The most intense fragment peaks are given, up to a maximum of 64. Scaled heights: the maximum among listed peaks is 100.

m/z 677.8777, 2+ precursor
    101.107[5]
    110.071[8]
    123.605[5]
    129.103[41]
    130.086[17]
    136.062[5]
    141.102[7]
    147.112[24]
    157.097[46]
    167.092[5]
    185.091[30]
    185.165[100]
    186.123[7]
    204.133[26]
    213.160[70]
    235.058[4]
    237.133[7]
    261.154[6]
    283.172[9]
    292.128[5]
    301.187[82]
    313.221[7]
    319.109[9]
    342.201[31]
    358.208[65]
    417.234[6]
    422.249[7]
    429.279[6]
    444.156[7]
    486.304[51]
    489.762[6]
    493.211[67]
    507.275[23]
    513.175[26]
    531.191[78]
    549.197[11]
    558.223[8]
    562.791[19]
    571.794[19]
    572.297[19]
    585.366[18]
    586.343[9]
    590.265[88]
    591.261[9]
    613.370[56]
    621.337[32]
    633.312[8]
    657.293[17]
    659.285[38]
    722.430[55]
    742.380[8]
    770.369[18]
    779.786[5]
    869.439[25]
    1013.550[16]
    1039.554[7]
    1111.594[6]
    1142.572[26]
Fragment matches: 147.11 is y1, 204.13 is y2, 301.19 is y3, 486.30 is y4, 585.37 is y5, 722.43 is y6, 1013.55 is y8, 507.28 is y8++, 1142.57 is y9, 571.79 is y9++, 621.34 is y10++, 213.16 is b2, 342.20 is b3, 633.31 is b5, 770.37 is b6, 869.44 is b7, 129.10 is y1-H2O, 130.09 is y1-NH3, 186.12 is y2-H2O, 283.17 is y3-H2O, 417.23 is y7-NH3++, 562.79 is y9-H2O++, 185.17 is a2, 742.38 is a6, 237.13 is int HV, 292.13 is int YQ, 422.25 is int HVK[Carbamidomethyl], 558.22 is int EYQH, 101.11 is imm. K, 110.07 is imm. H, 572.30 is y9++ isotope
Proposed sequence: IVEYQHVK[Carbamidomethyl]PGK, medium

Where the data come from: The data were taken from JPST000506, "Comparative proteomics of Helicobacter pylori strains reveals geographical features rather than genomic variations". Recorded for this sample: organism: Helicobacter pylori. Cleaved with trypsin.